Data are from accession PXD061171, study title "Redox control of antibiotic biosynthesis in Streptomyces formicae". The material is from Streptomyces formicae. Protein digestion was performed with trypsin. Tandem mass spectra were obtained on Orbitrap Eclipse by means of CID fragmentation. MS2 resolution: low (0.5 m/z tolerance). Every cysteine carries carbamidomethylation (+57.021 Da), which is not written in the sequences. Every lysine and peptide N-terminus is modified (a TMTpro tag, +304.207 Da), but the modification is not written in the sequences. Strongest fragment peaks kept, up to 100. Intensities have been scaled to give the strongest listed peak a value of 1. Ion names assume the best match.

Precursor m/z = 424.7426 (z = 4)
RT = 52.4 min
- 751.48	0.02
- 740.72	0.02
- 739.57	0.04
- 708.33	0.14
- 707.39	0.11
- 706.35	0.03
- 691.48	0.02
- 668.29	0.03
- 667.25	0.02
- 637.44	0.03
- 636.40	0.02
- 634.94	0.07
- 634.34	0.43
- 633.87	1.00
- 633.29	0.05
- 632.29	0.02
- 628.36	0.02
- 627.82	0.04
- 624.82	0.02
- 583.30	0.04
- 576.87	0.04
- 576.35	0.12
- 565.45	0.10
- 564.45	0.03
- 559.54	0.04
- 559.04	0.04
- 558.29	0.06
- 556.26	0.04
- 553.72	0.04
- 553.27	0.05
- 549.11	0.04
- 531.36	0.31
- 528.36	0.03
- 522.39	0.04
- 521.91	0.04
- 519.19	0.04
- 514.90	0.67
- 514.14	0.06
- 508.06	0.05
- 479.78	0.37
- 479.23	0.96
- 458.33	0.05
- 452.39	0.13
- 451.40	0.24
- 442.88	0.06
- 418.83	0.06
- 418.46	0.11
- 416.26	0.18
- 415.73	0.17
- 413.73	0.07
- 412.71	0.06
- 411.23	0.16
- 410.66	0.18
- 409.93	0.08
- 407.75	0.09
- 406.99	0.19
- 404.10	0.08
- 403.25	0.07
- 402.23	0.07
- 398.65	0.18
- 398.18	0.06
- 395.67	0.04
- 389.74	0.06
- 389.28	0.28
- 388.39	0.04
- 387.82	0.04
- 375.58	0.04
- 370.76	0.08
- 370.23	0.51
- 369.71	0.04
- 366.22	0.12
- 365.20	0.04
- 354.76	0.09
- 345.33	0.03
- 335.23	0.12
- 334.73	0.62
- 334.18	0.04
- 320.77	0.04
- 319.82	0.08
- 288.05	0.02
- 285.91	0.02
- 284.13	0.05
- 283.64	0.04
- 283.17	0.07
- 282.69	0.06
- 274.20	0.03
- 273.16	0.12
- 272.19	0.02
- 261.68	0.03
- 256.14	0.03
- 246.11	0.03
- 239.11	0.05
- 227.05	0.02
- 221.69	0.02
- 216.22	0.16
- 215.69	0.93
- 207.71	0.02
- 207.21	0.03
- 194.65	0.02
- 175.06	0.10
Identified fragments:
mz,ion
175.06,y(1) +R
215.69,y(3)++ +VR
273.16,y(4)++ +D
366.22,y(6)++ +AD
479.23,y(8)++ +PE
514.90,y(9)++ +A
389.28,y(10)+++ +H
418.46,b(1) +L
531.36,b(2) +L
334.73,b(3)++ +H
739.57,b(4) +A
370.23,b(4)++
576.35,b(8)++
633.87,b(9)++ +D
740.72,b(4) iso1
Interpretation: LLHAPEADDVRR (secure)
Calculated mass: 1694.9389 Da; Precursor error: +1.4 ppm; Intensity explained: 50%; Bonds covered: 8 of 11; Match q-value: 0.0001; From protein: Serine/threonine protein kinase (KY5_6481, A0A291QIF1); Residues: 119-130; Taxon: Streptomyces formicae